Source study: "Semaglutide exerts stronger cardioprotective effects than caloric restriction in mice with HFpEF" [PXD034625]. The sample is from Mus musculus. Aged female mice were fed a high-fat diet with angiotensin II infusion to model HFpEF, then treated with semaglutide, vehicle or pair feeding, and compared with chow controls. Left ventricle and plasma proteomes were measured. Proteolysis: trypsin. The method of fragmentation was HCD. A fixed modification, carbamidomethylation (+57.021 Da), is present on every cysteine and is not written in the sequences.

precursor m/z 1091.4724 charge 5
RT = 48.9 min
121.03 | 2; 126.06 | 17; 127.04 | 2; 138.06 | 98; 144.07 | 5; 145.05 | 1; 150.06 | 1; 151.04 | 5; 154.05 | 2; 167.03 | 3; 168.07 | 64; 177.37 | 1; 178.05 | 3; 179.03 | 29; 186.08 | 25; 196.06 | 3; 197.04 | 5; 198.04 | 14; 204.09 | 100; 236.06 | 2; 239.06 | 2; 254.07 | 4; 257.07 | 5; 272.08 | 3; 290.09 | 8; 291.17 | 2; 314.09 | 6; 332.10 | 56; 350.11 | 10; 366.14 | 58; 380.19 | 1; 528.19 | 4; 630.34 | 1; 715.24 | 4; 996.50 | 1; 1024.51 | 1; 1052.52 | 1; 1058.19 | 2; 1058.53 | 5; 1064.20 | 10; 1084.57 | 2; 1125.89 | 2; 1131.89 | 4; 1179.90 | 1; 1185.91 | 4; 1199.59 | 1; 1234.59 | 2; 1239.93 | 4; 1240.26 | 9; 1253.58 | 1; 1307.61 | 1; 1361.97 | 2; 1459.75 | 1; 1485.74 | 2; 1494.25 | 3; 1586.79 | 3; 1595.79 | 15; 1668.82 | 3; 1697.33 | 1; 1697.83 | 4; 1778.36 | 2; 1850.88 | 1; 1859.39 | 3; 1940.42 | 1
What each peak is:
- HexNAc, 204.09
- HexNAc fragment, 138.06
- HexNAc-2H2O, 168.07
- HexHexNAc, 366.14
- HexNAc-H2O, 186.08
- Y1++, 1595.79
- Y1+++, 1064.20
- Y4+++ iso1, 1240.26
- HexNAc fragment, 144.07
- Y2+++, 1131.89
- Y3+++, 1185.91
- Y2++ iso1, 1697.83
- Y4+++, 1239.93
- Hex2HexNAc, 528.19
- Y4++, 1859.39
- Y0++, 1494.25
- Y1+Fuc++, 1668.82
- Y3++, 1778.36
- y_9, 1084.57
- y_3, 291.17
- Y2++, 1697.33
- Y0+++, 996.50
- Y5++, 1940.42
- y_10, 1199.59
- y_12, 1459.75
- b_3, 380.19
- b_5, 630.34
Sequences that fit:
#1 ELHHLQEQNVSNVFLDKEEFFIGSK plus an N-glycan near 2466 Da; its composition is open (confidence 90%)